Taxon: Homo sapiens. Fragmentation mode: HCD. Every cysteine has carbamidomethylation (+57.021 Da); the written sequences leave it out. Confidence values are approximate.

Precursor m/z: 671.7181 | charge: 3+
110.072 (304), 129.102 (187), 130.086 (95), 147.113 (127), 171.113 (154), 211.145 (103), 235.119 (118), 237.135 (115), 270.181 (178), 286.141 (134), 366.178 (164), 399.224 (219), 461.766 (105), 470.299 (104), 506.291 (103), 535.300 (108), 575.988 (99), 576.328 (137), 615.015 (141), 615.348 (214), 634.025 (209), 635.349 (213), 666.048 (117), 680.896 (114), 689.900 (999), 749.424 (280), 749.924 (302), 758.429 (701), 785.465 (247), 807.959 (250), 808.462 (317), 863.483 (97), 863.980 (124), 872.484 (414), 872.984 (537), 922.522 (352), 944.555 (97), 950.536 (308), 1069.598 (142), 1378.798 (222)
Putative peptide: LGVEVHPLVFHTNRGPIK (confident)
Elemental formula: C93H149N27O23
Precursor error: +0.3 ppm
Share of listed intensity explained: 97%
Bonds covered: 10 of 17
Species: Homo sapiens
Neutral mass: 2012.132 Da
Peak annotations:
110.072	imm(H)
129.102	y1-H2O
130.086	y1-NH3
147.113	y1
171.113	b2
211.145	internal PL
235.119	internal HP
237.135	internal VH
270.181	b3
286.141	internal GVE
366.178	internal EVH
399.224	b4
461.766	y8²⁺
535.300	y9²⁺
576.328	y10-NH3²⁺
615.015	y16³⁺
615.348	y16³⁺ 13C
634.025	y17³⁺
635.349	b6
666.048	p-NH3³⁺
680.896	y12-H2O²⁺
689.900	y12²⁺
749.424	y13-H2O²⁺
749.924	y13-NH3²⁺
758.429	y13²⁺
785.465	y7
807.959	y14²⁺
808.462	y14²⁺ 13C
863.483	y15-H2O²⁺
863.980	y15-NH3²⁺
872.484	y15²⁺
872.984	y15²⁺ 13C
922.522	y8
944.555	b9
950.536	y17²⁺
1069.598	y9
1378.798	y12